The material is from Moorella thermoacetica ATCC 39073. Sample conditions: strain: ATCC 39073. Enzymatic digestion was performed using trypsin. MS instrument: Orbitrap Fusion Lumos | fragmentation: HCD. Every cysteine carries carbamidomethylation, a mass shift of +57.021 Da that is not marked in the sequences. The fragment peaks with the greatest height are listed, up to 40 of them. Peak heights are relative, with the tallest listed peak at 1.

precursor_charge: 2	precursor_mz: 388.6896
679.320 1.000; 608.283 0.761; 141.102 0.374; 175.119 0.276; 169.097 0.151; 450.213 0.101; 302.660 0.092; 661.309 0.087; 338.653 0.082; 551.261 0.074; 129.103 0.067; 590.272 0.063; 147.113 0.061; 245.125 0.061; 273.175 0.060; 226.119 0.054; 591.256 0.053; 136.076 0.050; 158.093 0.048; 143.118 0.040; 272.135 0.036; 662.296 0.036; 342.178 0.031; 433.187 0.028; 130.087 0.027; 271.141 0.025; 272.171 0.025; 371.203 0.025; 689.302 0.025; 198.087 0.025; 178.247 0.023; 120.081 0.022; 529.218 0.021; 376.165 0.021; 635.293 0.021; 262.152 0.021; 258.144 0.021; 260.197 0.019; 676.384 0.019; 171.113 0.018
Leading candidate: PAGTGMSR
ID confidence: very strong
PTMs: none | Calculated mass: 775.3647 Da | Mass error: -0.0 ppm | Explained intensity: 79% | Measured neutral mass: 775.365 Da | Cleavage: one end was not made by the enzyme
Labelled peaks:
mz,ion
141.102,a2+
158.093,y1-NH3+
169.097,b2+
175.119,y1+
226.119,b3+
245.125,y2-NH3+
262.152,y2+
376.165,y3-NH3+
433.187,y4-NH3+
450.213,y4+
551.261,y5+
590.272,y6-H2O+
591.256,y6-NH3+
608.283,y6+
661.309,y7-H2O+
662.296,y7-NH3+
679.320,y7+